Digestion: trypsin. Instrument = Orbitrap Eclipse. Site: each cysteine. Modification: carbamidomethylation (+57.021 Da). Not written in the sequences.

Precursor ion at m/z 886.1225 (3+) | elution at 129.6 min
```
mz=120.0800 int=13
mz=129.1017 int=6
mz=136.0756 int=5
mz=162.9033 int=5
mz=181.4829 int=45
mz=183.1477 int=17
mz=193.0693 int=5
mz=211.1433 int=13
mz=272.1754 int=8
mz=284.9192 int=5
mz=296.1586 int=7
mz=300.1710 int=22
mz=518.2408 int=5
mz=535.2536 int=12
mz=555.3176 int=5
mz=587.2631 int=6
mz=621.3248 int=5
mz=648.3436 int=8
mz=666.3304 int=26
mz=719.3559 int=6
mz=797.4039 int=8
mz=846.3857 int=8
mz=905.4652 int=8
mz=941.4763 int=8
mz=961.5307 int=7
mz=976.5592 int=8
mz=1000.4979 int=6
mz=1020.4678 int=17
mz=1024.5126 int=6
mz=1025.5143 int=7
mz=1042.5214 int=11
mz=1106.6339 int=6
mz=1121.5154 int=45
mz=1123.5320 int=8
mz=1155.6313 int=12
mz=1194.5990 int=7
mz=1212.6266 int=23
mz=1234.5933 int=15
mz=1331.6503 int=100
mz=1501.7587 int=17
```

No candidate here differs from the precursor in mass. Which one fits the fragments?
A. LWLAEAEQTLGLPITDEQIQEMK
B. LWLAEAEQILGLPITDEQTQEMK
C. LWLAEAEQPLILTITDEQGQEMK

Result: A, LWLAEAEQTLGLPITDEQIQEMK.

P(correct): 0.99
Ion assignments:
129.1017 y1-H2O+
183.1477 internal LP-CO
211.1433 internal LP
272.1754 a2+
300.1710 b2+
535.2536 y4+
648.3436 y5+
666.3304 y11++
941.4763 b8+
1020.4678 y8+
1024.5126 b9-H2O+
1025.5143 b9-H2O+ isotope
1042.5214 b9+
1121.5154 y9+
1212.6266 b11+
1234.5933 y10+
1331.6503 y11+
1501.7587 y13+